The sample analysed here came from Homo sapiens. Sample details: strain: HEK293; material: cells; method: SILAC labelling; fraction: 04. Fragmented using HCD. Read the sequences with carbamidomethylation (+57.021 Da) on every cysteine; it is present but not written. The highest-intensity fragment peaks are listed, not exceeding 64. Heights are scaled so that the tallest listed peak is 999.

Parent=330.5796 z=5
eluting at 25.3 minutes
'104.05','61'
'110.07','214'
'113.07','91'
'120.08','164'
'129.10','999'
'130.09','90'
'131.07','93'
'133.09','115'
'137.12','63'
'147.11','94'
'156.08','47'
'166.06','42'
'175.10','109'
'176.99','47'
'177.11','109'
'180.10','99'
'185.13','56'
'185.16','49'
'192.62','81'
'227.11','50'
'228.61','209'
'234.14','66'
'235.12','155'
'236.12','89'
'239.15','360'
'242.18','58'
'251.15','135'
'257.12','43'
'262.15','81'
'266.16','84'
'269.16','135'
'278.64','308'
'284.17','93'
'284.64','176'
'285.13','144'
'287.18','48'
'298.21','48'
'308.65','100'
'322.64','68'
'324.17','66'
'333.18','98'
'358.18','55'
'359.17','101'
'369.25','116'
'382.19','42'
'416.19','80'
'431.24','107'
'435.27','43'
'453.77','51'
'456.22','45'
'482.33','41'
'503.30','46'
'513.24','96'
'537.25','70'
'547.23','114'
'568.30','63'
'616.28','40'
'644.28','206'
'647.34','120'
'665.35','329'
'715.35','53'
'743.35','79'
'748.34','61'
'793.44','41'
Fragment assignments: y1+ 147.11, y2+ 284.17, y3+ 431.24, y4+ 568.30, y5+ 665.35, y5++ 333.18, y6+ 793.44, y7++ 453.77, y8++ 503.30, b4+ 456.22, b4++ 228.61, b5+ 513.24, b5++ 257.12, b6+ 644.28, b6++ 322.64, b7+ 743.35, y1-H2O+ 129.10, y1-NH3+ 130.09, y2-H2O+ 266.16, a6+ 616.28, a7+ 715.35, internal-SRN(deam) 359.17, internal-PHF 382.19, internal-SRN(deam)G 416.19, imm. M 104.05, imm. H 110.07, imm. F 120.08
Putative peptide: PSRN(deam)GMVLKPHFHK
Assignment confidence: secure, 99%
Modified residues: deamidation on N4 | Mass error: -3.1 ppm | Explained intensity: 50% | Protein match: Large ribosomal subunit protein eL13 (RPL13, P26373) | Protein positions: 3-16 | Species: Homo sapiens | Precursor neutral mass: 1647.862 Da